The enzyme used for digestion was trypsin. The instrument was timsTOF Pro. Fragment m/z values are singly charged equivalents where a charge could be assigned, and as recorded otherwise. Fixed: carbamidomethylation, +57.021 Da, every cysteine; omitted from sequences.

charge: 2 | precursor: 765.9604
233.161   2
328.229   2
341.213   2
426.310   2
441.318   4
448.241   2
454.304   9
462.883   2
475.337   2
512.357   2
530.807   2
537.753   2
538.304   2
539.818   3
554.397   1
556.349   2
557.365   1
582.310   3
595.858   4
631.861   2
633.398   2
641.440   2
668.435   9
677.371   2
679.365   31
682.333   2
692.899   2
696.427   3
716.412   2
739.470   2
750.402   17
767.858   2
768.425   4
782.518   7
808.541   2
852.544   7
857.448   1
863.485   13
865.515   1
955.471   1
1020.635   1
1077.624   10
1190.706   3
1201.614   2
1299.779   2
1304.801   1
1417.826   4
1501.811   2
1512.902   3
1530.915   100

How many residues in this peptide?
The peptide is 14 residues long.

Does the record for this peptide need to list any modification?
Yes. To report: hydroxyisobutyrylation on K5.

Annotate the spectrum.
precursor at 1530.915; y(7) at 679.365; y(8) at 750.402; y(9) at 863.485; y(10) at 1077.624; b(4) at 454.304; b(5) at 668.435; y(11)^2+ at 595.858; y(13) at 1417.826; y(11) at 1190.706; y(6) at 582.310; b(3) at 341.213; a(4) at 426.310; y(10)-NH3^2+ at 530.807; b(12) at 1299.779

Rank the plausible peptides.
1) LNILK[hydroxyisobutyryl]LAPGGHVGR 90%

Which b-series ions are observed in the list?
b3, b4, b5 and b12.

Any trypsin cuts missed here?
None present.

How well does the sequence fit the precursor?
The computed m/z is 765.9594; the error is therefore +1.3 ppm.

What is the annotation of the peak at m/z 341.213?
For m/z 341.213, the assignment is b(3): the first 3 residues (LNI), charge 1+.